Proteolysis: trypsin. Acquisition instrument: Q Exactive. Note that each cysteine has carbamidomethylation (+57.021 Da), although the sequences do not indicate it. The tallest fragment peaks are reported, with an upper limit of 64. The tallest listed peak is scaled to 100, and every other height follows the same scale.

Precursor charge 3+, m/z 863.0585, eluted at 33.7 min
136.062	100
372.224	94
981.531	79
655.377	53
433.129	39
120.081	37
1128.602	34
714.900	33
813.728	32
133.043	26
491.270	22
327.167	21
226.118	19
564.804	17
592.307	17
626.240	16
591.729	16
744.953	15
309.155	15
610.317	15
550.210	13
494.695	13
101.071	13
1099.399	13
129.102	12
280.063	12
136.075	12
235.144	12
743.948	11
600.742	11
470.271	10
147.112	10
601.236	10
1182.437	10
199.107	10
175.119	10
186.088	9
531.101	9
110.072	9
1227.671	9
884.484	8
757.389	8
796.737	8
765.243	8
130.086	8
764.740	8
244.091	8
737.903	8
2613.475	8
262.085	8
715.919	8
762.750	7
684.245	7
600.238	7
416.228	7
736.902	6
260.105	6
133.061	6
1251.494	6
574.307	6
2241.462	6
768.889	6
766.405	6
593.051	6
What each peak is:
372.224	y3
981.531	y9
655.377	y6
120.081	imm. F
1128.602	y10
133.043	imm. C(cam)
491.270	y9++
327.167	internal PTQ
564.804	y10++
309.155	internal PTQ-H2O
610.317	internal PTQPSV
101.071	imm. Q
129.102	y1-H2O
136.075	imm. Y
235.144	a2
147.112	y1
1227.671	y11
884.484	y8
130.086	y1-NH3
684.245	b5
766.405	y7-NH3
Best hit: VYCNM(+15.99)ETGQTCVFPTQPSVPQK, probability 0.90
Modifications: oxidation on M5
Elemental formula: C110H171N29O37S3
Calculated mass: 2586.1553 Da
Share of listed intensity explained: 47%
Backbone bonds with an ion: 8 of 21
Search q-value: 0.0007